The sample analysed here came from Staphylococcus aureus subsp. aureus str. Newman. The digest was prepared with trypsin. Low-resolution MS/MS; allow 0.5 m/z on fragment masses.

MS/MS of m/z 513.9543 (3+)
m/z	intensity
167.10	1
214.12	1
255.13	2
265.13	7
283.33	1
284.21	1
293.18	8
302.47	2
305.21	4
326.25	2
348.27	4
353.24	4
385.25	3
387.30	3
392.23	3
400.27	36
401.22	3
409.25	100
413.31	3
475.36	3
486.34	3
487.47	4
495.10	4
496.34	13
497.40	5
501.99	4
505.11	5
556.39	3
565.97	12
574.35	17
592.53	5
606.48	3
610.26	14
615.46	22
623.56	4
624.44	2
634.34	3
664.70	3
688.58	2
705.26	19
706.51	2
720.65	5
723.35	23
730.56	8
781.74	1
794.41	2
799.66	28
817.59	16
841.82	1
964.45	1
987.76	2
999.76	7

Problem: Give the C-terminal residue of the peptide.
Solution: Lysine, i.e. K.

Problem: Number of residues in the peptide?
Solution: Number of residues: 13.

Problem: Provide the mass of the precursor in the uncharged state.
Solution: Neutral mass: 1538.841 Da; formula: (m/z − 1.00728) × 3.

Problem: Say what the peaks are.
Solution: 720.65 (y6); 817.59 (y7 +P); 409.25 (y7(2+)); 293.18 (b2 +YE); 392.23 (b3 +V); 610.26 (b5 +MS); 723.35 (b6 +I); 574.35 (b10(2+)); 400.27 (y7-H2O(2+)); 999.76 (y9-H2O); 353.24 (b6-H2O(2+)); 265.13 (a2)

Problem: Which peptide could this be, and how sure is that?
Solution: YEVMSIPTLIVFK, near certain